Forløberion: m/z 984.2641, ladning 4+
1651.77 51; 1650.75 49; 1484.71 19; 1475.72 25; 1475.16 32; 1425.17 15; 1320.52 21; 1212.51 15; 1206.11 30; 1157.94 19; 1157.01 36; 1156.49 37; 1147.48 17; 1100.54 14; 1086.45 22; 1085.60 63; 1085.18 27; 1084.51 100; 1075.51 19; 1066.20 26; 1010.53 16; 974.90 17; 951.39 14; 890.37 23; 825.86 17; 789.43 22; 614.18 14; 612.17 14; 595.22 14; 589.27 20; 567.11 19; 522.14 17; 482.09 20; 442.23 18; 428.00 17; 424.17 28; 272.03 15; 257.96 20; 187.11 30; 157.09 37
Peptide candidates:
1. AISNNEADAVTLD(-h2o)GGLVYEAGLKPNNLKPVVAEFHGTK	doubtful
2. AISNNEAD(-h2o)AVTLDGGLVYEAGLKPNNLKPVVAEFHGTK	doubtful
Annotation, taking the likeliest candidate: 157.09 a2; 272.03 b3; 424.17 y4-H2O; 442.23 y4; 482.09 b5-H2O; 589.27 y5; 612.17 b6-NH3; 789.43 y7; 825.86 y15++; 1010.53 y19++; 1066.20 y20-H2O++; 1075.51 y20++; 1084.51 y10; 1147.48 y21-H2O++; 1156.49 y21++; 1206.11 y22++; 1212.51 y11; 1475.16 y28++; 1650.75 y15; 1651.77 y15 isotope

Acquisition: The proteins were cleaved with trypsin. Peptide fragmentation: HCD. Fragments were measured at unit resolution, so match them within 0.5 m/z.